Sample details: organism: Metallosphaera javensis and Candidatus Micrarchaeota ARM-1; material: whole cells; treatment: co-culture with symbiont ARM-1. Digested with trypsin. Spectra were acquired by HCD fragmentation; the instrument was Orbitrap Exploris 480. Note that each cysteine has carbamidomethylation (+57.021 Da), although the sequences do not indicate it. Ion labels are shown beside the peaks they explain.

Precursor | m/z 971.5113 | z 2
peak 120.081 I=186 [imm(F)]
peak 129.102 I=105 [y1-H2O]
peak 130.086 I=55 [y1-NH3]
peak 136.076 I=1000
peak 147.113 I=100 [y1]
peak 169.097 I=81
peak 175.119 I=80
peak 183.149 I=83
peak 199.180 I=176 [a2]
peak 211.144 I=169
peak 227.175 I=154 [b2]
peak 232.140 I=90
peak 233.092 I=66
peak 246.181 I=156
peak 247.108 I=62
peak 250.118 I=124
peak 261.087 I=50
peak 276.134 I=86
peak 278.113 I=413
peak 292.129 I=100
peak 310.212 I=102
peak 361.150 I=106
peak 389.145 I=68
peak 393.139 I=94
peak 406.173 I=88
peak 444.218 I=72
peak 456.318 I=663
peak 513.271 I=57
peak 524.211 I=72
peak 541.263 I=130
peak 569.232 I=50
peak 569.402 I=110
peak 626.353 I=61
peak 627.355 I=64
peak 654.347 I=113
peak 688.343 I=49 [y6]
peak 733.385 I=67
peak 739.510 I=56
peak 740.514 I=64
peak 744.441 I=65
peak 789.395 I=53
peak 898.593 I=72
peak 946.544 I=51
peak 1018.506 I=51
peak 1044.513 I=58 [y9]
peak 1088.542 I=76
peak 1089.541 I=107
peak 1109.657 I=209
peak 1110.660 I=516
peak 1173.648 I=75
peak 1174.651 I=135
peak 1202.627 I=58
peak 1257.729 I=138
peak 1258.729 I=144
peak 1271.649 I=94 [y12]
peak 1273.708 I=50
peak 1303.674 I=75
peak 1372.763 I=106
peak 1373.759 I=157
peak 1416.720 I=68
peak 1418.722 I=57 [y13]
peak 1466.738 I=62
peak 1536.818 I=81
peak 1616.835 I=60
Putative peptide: LLEPAFGGINLEDIESPK (0.90)
PTMs: none | Formula: C88H140N20O29 | Share of listed intensity explained: 13% | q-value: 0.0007 | Measured neutral mass: 1941.008 Da | Stretches of unproven order: E3-A5, G7-I9, N10-E12, D13-P17
Probable co-eluting peptide: GAYNYDFPDSAGLLPLVK [z=2] - y2 246.181, b3 292.129, b4 406.173, y4 456.318, b5 569.232, y5 569.402, y7 739.510, y11 1109.657